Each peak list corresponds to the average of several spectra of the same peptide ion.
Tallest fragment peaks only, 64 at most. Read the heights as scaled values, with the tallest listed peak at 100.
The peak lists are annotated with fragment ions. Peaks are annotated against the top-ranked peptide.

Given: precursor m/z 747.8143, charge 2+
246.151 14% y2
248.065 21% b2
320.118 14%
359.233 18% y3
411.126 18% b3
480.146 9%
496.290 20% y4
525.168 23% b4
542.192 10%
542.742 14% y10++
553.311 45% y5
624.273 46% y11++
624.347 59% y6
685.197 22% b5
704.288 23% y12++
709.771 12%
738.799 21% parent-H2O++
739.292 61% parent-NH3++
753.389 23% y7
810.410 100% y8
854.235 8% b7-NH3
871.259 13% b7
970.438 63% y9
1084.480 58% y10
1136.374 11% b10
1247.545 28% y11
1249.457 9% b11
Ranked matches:
* SC(cam)YNC(cam)GEAGHIAR | almost certain
Modified residues: carbamidomethylation on C2 and carbamidomethylation on C5 | Molecular formula: C59H91N21O21S2 | Monoisotopic mass: 1493.6140 Da | Intensity explained: 94% | Order not fixed by the main ion series: A12-R13

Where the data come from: The sample under study is from Zea mays. Dissociation method: CID.